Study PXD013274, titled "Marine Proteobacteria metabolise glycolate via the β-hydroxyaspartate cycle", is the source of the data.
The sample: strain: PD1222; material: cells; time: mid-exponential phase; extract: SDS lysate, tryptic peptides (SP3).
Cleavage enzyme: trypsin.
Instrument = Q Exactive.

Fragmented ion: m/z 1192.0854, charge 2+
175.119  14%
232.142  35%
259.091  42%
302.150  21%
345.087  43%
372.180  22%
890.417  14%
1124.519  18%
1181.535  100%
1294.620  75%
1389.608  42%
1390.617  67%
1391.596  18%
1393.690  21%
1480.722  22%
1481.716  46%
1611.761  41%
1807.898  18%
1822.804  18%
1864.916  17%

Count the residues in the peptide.
22 residues in total.

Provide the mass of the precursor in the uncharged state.
The calculation (m/z − 1.00728) × 2 returns 2382.156 Da.

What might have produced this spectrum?
EEIFGPVMSVLGFSSEDEVVGR - very likely, 90%

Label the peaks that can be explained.
y1 (175.119), y2 (232.142), b2 (259.091), internal FGP (302.150), b3 (372.180), y8 (890.417), y10 (1124.519), y11 (1181.535), y12 (1294.620), y13 (1393.690), y14 (1480.722), y15 (1611.761), y17 (1807.898), y18 (1864.916)

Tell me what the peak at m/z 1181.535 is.
Ion y11 is the peak at m/z 1181.535: the last 11 residues (GFSSEDEVVGR), charge 1+.

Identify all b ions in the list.
b2 and b3.

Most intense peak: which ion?
m/z 1181.535 is identified as y11, representing the last 11 residues (GFSSEDEVVGR), charge 1+.

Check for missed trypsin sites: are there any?
None were missed.